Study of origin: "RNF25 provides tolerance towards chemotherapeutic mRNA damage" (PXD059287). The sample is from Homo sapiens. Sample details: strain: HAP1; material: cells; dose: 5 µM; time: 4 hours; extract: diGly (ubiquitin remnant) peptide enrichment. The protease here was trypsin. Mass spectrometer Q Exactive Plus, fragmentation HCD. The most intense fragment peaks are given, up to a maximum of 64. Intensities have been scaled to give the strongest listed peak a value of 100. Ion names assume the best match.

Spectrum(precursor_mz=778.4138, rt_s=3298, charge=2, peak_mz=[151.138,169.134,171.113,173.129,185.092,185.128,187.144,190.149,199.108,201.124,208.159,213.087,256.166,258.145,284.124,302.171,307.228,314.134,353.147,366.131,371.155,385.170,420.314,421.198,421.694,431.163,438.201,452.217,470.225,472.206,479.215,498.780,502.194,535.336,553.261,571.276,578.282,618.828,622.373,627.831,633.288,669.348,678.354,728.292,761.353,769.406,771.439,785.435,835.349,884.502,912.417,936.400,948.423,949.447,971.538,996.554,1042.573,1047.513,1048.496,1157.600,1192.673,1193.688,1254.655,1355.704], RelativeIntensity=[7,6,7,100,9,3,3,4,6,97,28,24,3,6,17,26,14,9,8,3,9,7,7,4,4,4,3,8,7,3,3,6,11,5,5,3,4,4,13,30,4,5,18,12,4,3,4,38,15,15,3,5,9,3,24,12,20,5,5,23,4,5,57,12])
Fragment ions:
151.138,y(1)
208.159,y(2)
307.228,y(3)
420.314,y(4)
535.336,y(5)
622.373,y(6)
785.435,y(7)
884.502,y(8)
971.538,y(9)
1042.573,y(10)
1157.600,y(11)
1254.655,y(12)
627.831,y(12) 2+
1355.704,y(13)
678.354,y(13) 2+
201.124,b(2)
302.171,b(3)
190.149,y(2)-H2O
618.828,y(12)-H2O 2+
669.348,y(13)-H2O 2+
173.129,a(2)
769.406,prec-H2O 2+
171.113,int(TP-CO)
185.092,int(PD-CO)
199.108,int(TP)
213.087,int(PD)
258.145,int(ASV)
284.124,int(PDA)
314.134,int(TPD)
366.131,int(YSD)
371.155,int(PDAS)
385.170,int(TPDA)
470.225,int(PDASV)
479.215,int(YSDI)
633.288,int(PDASVY)
Candidate: TVTPDASVYSDIVGK[Label:2H(4)]
Confidence: secure
Other possibilities: none
Chemical formula: C68H106[2H]4N16O25 | Error: +3.3 ppm | Explained intensity: 80% | Backbone bonds with an ion: 13 of 14 | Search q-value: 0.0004 | Protein match: TBC1 domain family member 24 (TBC1D24, Q9ULP9) | Residues: 66-80 | Species: Homo sapiens | Order not shown by the fragments: T1-V2